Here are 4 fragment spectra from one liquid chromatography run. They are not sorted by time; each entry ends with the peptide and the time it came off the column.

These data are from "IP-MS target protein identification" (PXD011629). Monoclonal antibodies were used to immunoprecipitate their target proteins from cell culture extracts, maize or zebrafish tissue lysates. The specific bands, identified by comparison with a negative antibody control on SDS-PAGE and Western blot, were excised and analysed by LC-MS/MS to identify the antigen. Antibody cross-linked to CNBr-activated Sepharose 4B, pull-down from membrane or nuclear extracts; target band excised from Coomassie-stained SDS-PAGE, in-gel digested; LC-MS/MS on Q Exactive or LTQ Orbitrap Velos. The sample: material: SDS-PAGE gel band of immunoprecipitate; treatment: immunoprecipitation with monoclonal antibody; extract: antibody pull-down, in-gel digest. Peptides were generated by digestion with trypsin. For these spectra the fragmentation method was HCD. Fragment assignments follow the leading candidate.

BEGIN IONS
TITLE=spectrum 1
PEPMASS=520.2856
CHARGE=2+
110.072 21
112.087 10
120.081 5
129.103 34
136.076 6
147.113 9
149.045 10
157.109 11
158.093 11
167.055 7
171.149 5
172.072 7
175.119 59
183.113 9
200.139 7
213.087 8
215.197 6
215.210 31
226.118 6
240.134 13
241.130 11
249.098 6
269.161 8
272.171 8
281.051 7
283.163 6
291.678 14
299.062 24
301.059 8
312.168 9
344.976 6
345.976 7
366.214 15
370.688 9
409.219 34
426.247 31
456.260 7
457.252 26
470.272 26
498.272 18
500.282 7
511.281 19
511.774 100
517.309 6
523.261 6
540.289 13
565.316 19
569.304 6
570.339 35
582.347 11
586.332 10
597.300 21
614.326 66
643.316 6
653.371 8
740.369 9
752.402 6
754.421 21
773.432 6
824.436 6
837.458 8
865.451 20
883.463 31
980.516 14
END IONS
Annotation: 175.119 y1; 426.247 y4; 540.289 y5; 653.371 y6; 754.421 y7; 883.463 y8; 500.282 b4; 614.326 b5; 865.451 b8; 157.109 y1-H2O; 158.093 y1-NH3; 312.168 y3-NH3; 409.219 y4-NH3; 523.261 y5-NH3; 597.300 b5-NH3; 586.332 a5; 837.458 a8; 511.281 precursor-H2O++; 511.774 precursor-NH3++; 112.087 immonium R-NH3
Plausible peptides:
#1 RETLNPPGR | confident, 99%
Retention time: 22.4 min

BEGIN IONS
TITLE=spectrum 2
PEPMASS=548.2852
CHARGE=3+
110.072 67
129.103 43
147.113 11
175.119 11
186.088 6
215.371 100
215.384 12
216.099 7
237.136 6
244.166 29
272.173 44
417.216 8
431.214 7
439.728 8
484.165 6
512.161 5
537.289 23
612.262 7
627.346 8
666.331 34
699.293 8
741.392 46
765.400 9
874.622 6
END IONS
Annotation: 175.119 y1; 272.173 y2; 537.289 y4; 666.331 y5; 765.400 y6; 627.346 b5; 741.392 b6; 439.728 b7++; 431.214 b7-NH3++; 237.136 int. HV; 110.072 immonium H
Plausible peptides:
#1 RVLEENHVEHQPR | confident, 99%
Retention time: 20.8 min

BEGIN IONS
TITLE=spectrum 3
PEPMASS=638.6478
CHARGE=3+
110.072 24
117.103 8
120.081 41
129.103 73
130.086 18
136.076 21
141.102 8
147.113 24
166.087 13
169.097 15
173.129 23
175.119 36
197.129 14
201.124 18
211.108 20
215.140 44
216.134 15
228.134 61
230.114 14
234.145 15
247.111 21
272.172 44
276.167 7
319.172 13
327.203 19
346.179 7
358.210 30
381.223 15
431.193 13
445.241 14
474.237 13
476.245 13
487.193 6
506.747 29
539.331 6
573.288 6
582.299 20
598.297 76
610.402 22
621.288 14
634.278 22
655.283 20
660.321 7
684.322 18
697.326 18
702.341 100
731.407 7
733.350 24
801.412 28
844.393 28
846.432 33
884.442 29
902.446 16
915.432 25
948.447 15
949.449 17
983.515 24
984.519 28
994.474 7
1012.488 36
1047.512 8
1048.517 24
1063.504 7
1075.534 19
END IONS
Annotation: 147.113 y1; 358.210 y3; 445.241 y4; 582.299 y5; 697.326 y6; 844.393 y7; 915.432 y8; 1012.488 y9; 506.747 y9++; 902.446 b8; 129.103 y1-H2O; 130.086 y1-NH3; 994.474 y9-H2O; 684.322 b6-H2O; 884.442 b8-H2O; 215.140 a2; 141.102 int. PA-CO; 169.097 int. PA; 173.129 int. LS-CO; 201.124 int. LS; 216.134 int. SK; 431.193 int. PAFD; 487.193 int. FDHS; 655.283 int. PAFDHS; 110.072 immonium H; 120.081 immonium F
Plausible peptides:
#1 ELSKEDLSPAFDHSPNK | confident, 99%
Further peaks fit a co-eluting peptide: VQVM(ox)VPEAETR, charge 2, m/z 637.82; its peaks: 175.119 y1; 228.134 b2; 276.167 y2; 327.203 b3; 474.237 b4; 476.245 y4; 702.341 y6; 801.412 y7; 948.447 y8; 1047.512 y9
Retention time: 32.4 min

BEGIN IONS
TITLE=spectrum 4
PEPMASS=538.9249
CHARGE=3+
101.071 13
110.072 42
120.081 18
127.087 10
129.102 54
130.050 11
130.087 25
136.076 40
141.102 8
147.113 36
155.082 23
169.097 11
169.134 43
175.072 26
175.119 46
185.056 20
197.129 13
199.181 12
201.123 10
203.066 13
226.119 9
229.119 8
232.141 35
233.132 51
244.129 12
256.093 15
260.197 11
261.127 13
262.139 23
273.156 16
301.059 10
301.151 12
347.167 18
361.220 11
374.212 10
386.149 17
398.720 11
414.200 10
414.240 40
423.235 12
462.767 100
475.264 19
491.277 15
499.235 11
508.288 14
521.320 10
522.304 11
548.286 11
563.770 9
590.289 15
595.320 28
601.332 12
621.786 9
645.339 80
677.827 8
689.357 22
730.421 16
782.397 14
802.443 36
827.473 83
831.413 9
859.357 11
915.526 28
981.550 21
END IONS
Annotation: 147.113 y1; 260.197 y2; 548.286 y4; 645.339 y5; 782.397 y6; 563.770 y9++; 677.827 y11++; 261.127 b2; 374.212 b3; 129.102 y1-H2O; 130.087 y1-NH3; 197.129 b2-CH4SO; 233.132 a2; 386.149 int. PC(cam)Q; 499.235 int. PC(cam)QL; 101.071 immonium Q; 110.072 immonium H
Plausible peptides:
#1 M(ox)LLDSEQHPC(cam)QLK | confident, 99%
Retention time: 30.3 min